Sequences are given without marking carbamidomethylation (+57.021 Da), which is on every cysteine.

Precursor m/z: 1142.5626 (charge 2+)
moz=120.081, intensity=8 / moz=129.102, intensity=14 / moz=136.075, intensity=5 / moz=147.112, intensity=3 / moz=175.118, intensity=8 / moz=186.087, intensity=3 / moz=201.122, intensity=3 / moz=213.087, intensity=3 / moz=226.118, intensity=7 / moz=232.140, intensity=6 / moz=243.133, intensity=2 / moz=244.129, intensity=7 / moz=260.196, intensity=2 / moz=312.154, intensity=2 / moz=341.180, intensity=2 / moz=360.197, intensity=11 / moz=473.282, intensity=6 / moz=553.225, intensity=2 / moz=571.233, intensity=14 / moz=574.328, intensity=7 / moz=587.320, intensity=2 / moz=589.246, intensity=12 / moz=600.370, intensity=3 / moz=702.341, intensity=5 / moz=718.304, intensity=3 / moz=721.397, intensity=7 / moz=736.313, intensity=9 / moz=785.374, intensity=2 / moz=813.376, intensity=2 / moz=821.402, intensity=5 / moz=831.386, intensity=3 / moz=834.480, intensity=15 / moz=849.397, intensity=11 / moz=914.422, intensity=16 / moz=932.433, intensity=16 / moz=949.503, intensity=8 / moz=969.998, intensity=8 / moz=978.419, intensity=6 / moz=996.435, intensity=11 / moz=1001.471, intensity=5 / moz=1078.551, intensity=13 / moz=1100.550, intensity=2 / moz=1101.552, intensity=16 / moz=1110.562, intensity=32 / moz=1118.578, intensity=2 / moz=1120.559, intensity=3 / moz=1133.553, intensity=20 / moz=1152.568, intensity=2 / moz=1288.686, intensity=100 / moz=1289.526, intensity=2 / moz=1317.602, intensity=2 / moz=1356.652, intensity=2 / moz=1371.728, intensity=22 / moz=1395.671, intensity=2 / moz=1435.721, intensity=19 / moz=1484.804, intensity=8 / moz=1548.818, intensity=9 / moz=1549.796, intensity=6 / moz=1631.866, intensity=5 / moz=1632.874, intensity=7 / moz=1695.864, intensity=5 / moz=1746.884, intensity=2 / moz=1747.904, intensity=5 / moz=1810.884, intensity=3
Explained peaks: 1288.686: y(11), 1110.562: parent-64^2, 1371.728: y(12)-64, 1133.553: parent-18^2, 1435.721: y(12), 932.433: b(8)-64, 834.480: y(7), 571.233: b(5)-18, 1078.551: y(9), 589.246: b(5), 996.435: b(8), 360.197: y(3), 849.397: b(7), 736.313: b(6), 1548.818: y(13), 175.118: y(1), 949.503: y(8), 969.998: y(16)^2, 1484.804: y(13)-64, 120.081: imm. F, 574.328: y(5), 721.397: y(6), 1632.874: y(14)-64+i, 244.129: int(DK), 473.282: y(4), 232.140: y(2), 978.419: b(8)-18, 1695.864: y(14), 1631.866: y(14)-64, 821.402: a(7), 718.304: b(6)-18, 1810.884: y(15), 831.386: b(7)-18, 186.087: int(QG), 213.087: b(2)-18, 1317.602: b(11)-18, 243.133: int(IE), 587.320: y(10)-18^2
Candidates, best first: {"ETDKDFLM[Oxidation]PIEDIFTIQGR": "99%"}
Modifications: oxidation on M8
Elemental formula: C101H158N24O34S
Calculated monoisotopic mass: 2283.1093 Da
Explained intensity: 79%
Bonds covered: 15 of 18
Observed mass: 2283.111 Da
Residues whose order the peaks leave open: E1-D3, P9-I10

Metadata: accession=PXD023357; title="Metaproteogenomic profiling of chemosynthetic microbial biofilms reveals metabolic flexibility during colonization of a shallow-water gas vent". Experimental condition: organism: microbial mat metagenome (Epsilon- and Gammaproteobacteria); material: filamentous microbial biofilm; setting: shallow-water marine gas vent, about 3 m depth; extract: total protein, Laemmli buffer and urea, in-gel trypsin digest; method: label-free nanoLC-MS/MS, C18, Q Exactive HF, data-dependent acquisition. enzyme=trypsin.